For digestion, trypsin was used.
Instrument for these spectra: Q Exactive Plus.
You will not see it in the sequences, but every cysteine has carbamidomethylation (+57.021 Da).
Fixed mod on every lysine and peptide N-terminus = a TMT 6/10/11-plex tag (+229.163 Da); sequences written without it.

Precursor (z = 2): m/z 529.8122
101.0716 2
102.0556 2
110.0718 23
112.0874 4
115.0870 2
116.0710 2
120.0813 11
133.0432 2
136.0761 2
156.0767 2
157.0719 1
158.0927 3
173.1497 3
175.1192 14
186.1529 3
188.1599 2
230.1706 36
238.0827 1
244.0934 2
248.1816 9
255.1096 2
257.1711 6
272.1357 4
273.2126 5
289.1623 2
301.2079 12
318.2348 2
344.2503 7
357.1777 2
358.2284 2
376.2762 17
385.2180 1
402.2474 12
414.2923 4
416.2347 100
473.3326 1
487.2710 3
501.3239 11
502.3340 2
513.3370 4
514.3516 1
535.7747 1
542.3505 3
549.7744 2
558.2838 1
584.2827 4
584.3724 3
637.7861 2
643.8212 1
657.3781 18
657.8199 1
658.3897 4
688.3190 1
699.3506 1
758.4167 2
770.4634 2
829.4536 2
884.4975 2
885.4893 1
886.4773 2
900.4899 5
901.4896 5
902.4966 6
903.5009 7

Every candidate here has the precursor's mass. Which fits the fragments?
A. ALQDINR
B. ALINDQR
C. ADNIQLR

A
Matches (b and y ions) = 10 for A, 5 for B and 5 for C.

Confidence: confident
Fragment assignments: imm. Q (101.0716) | imm. R-NH3 (112.0874) | y1-NH3 (158.0927) | y1 (175.1192) | intact tag (230.1706) | y2-NH3 (272.1357) | a1 (273.2126) | y2 (289.1623) | b1 (301.2079) | int(LQD) (357.1777) | y3-NH3 (385.2180) | y3 (402.2474) | b2 (414.2923) | a3 (514.3516) | b3 (542.3505) | b4 (657.3781) | y6 (758.4167) | b5 (770.4634) | b6 (884.4975)